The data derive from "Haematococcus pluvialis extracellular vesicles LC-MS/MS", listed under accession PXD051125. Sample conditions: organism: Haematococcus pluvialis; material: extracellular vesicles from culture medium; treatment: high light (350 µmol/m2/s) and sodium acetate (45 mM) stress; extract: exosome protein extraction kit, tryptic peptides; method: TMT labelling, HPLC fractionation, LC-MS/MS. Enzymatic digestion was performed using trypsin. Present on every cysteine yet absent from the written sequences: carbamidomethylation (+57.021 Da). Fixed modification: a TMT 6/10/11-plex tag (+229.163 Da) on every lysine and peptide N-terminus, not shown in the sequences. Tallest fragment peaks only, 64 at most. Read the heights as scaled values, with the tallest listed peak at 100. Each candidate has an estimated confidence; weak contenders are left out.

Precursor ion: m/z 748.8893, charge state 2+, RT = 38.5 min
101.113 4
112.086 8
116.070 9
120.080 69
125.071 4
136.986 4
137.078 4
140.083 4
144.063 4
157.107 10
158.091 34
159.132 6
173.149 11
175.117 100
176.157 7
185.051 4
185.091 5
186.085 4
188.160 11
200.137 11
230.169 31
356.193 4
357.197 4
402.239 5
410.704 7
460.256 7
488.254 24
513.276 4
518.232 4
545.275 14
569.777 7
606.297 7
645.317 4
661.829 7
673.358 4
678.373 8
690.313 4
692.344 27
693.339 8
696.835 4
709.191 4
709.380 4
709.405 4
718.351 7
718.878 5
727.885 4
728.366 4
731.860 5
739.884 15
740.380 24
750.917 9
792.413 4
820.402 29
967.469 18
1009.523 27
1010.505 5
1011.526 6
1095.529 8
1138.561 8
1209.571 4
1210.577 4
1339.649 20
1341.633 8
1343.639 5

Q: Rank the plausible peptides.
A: {"EEGFQFQNLR": "99%"}

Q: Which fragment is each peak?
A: 112.09 imm R-17; 120.08 imm F; 157.11 y1-18; 158.09 y1-17; 175.12 y1; 230.17 tag ion; 356.19 internal QNL; 460.26 a2; 488.25 b2; 513.28 y4-17; 518.23 internal QFQN; 545.28 b3; 692.34 b4; 739.88 precursor-18^2+; 740.38 precursor-17^2+; 820.40 b5; 967.47 b6; 1009.52 y8; 1095.53 b7; 1138.56 y9; 1209.57 b8; 1210.58 b8 isotope

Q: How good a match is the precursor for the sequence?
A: Calculated m/z: 748.8884; error: +1.2 ppm.

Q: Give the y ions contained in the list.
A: y1, y8 and y9.

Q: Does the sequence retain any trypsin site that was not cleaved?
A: No.

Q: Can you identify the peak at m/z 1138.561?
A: m/z 1138.561 is labelled y9, which refers to the last 9 residues (EGFQFQNLR), charge 1+.